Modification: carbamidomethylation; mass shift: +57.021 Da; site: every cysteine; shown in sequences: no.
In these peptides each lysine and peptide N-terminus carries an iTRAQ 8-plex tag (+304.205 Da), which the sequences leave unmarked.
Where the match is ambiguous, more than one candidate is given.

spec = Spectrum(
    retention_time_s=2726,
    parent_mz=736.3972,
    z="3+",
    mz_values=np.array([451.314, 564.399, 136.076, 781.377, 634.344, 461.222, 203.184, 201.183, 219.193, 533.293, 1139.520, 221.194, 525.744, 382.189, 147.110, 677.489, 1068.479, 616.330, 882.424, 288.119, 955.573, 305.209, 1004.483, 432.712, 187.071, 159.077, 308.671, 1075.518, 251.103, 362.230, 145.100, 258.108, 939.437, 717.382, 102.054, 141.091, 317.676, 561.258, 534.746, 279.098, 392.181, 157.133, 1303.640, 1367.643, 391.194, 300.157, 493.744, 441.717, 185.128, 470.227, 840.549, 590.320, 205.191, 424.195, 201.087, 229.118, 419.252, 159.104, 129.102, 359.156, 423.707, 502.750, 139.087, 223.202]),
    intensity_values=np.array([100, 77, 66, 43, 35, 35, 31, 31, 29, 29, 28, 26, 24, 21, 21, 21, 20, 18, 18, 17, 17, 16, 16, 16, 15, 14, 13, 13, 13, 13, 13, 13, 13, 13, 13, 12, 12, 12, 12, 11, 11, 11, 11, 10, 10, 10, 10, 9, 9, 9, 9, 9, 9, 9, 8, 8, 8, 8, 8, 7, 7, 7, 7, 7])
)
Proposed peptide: GGNTM[Oxidation]TGEAIDYLIK
Probability correct: 99%
Calculated monoisotopic mass: 2206.1765 Da | Precursor mass error: -3.0 ppm | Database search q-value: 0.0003 | Measured neutral mass: 2206.170 Da
Assignments: y1 at 451.31, y2 at 564.40, y3 at 677.49, y4 at 840.55, y5 at 955.57, b1 at 362.23, b2 at 419.25, b3 at 533.29, b4 at 634.34, b5 at 781.38, b6 at 882.42, b7 at 939.44, b8 at 1068.48, b9 at 1139.52, b11 at 1367.64, b4-H2O at 616.33, b5-CH4SO at 717.38, b8-CH4SO at 1004.48, b9-CH4SO at 1075.52, b11-CH4SO at 1303.64, AI-CO internal at 157.13, TG internal at 159.08, AI internal at 185.13, GE internal at 187.07, EA internal at 201.09, ID internal at 229.12, DY-CO internal at 251.10, GEA internal at 258.11, DY internal at 279.10, TGE internal at 288.12, TGEA internal at 359.16, IDY internal at 392.18, immonium E at 102.05, immonium Y at 136.08, cleaved tag at 305.21

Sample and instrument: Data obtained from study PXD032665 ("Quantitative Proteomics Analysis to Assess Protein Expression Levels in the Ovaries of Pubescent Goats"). The sample was sourced from Capra hircus. Conditions of this sample: strain: Anhui white goat; material: ovary; itraq mix: prepubertal and pubertal ovaries. Enzyme used for proteolysis: trypsin. Data were collected on Q Exactive HF.